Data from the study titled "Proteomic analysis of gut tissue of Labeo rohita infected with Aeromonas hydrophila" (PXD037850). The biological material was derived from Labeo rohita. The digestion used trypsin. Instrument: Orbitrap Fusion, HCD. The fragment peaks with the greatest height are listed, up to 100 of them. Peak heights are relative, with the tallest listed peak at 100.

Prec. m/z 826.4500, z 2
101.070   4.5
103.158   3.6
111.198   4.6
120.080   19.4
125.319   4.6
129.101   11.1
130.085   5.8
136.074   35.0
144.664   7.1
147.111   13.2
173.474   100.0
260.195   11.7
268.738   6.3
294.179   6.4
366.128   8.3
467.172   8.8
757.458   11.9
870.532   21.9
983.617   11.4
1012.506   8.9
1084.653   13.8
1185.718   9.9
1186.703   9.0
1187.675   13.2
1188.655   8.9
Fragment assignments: 147.11 = y1 +K, 260.20 = y2 +L, 757.46 = y7, 870.53 = y8 +L, 983.62 = y9 +L, 1084.65 = y10 +T, 1185.72 = y11 +T, 366.13 = b3 +SDY, 467.17 = b4 +T, 129.10 = y1-H2O, 130.09 = y1-NH3, 101.07 = immonium Q, 136.07 = immonium Y
Peptide: SDYTTTLLQQVAALK
Match probability: 0.99
Modifications: none
Monoisotopic mass: 1650.8829 Da
Precursor mass error: +1.6 ppm
Cleavages seen: 8 of 14
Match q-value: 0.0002
Organism: Labeo rohita